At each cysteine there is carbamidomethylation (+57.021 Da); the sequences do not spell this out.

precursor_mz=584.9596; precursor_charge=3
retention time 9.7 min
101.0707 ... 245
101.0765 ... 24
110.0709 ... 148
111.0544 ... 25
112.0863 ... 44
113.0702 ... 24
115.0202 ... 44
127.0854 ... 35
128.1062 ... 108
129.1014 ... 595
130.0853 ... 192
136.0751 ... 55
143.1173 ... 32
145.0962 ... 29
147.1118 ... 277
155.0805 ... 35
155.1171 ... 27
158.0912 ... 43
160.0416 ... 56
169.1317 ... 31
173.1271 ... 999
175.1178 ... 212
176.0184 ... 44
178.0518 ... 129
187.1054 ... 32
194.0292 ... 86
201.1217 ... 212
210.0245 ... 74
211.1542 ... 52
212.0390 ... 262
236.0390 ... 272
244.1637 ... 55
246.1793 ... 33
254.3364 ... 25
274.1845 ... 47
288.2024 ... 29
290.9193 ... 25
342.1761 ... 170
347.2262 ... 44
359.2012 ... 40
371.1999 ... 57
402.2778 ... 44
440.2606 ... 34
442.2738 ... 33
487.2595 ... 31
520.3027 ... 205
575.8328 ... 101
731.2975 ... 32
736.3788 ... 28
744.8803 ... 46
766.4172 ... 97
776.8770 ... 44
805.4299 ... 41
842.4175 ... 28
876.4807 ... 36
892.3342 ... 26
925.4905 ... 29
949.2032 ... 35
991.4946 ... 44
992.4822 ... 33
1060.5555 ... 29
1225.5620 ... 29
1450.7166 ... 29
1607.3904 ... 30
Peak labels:
147.1118 → y1 +K
246.1793 → y2 +V
347.2262 → y3 +T
805.4299 → y8
876.4807 → y9 +A
991.4946 → y10 +D
776.8770 → y15^2+
201.1217 → b2 +TV
129.1014 → y1-H2O
130.0853 → y1-NH3
744.8803 → y15-CH4SO^2+
173.1271 → a2
244.1637 → a3
101.0707 → immonium Q
Rank 1: TVASQM[+15.9949]KDATGNSVTVK, 99%
Calculated monoisotopic mass: 1751.8724 Da
Precursor error: -8.8 ppm
Bonds covered: 7 of 16
Order taken from the database: T1-V2, A3-K7, T10-V14

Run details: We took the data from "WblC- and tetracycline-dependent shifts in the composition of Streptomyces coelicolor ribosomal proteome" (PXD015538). The sample was sourced from Streptomyces coelicolor A3(2). The study tests whether the antibiotic-responsive transcription factor WblC (WhiB7) changes the protein composition of ribosomes during tetracycline stress in Streptomyces coelicolor. 70S ribosome fractions from untreated wild type, tetracycline-treated wild type and tetracycline-treated ΔwblC cells were compared by label-free quantitative proteomics. Experimental condition: strain: A3(2); material: 70S ribosome fraction; genotype: wild type; treatment: untreated. Protein cleavage by trypsin. Instrument: Q Exactive (fragmentation by HCD).